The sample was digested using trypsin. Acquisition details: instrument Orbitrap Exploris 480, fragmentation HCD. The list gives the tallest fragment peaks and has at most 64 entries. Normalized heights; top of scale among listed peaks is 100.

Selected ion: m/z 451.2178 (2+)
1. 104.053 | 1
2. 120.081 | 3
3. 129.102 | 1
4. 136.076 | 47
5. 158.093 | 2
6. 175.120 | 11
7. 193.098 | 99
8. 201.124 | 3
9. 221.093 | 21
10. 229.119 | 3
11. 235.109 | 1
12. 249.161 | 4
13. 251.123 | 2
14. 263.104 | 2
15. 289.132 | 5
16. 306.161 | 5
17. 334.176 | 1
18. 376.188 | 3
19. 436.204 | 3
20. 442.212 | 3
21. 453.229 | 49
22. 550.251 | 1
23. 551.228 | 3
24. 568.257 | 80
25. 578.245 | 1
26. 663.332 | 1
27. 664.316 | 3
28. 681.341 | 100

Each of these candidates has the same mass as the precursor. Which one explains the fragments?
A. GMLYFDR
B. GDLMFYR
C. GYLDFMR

Answer: C
Matched b and y ions: 1 for A, 1 for B and 7 for C.

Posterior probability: 99%
Identified fragments: 104.053 M immonium, 120.081 F immonium, 136.076 Y immonium, 158.093 y1-NH3, 175.120 y1, 193.098 a2, 201.124 int(LD-CO), 221.093 b2, 229.119 int(LD), 235.109 int(DF-CO), 263.104 int(DF), 289.132 y2-NH3, 306.161 y2, 334.176 b3, 376.188 int(LDF), 436.204 y3-NH3, 442.212 parent-H2O^2, 453.229 y3, 550.251 y4-H2O, 551.228 y4-NH3, 568.257 y4, 663.332 y5-H2O, 664.316 y5-NH3, 681.341 y5